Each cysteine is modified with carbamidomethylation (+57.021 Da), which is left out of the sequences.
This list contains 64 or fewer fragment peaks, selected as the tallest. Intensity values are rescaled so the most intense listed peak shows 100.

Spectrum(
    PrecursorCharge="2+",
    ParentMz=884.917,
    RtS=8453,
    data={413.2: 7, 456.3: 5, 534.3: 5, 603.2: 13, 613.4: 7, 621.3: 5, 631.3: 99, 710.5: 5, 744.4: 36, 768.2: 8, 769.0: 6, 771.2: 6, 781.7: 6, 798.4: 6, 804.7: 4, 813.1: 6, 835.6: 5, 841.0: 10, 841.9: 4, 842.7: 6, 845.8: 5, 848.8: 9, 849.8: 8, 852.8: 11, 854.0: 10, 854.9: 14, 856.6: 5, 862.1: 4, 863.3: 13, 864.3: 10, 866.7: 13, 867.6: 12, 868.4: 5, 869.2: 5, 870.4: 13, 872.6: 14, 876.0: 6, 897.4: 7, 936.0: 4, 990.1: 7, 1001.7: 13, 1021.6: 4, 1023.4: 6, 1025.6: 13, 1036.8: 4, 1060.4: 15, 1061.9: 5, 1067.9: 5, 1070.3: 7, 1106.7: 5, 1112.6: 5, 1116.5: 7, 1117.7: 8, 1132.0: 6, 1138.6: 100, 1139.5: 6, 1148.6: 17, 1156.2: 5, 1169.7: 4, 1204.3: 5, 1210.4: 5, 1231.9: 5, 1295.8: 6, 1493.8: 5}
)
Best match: (carb)-TELSFFEQLPEEEK (confidence 85%)
Chemical formula: C79H117N17O29
Cleavages seen: 9 of 13
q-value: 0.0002
Precursor neutral mass: 1767.819 Da
Peak assignments:
y4	534.3
y5	631.3
y6	744.4
y7	872.6
y8	1001.7
y9	1148.6
y10	1295.8
y13^2	813.1
b5	621.3
b6	768.2
b7	897.4
b8	1025.6
b9	1138.6
b12	1493.8
y5-H2O	613.4
b4-H2O	456.3
b5-H2O	603.2
prec-H2O^2	876.0
b9 13C	1139.5

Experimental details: The sample originates from Bacillus subtilis subsp. subtilis str. 168. The sample: strain: 168 trp+; material: cells; extract: Lys-C digest; method: LTQ Orbitrap Elite, CID. Fragmentation was carried out by CID. Fragment masses are of low resolution, good to about 0.5 m/z.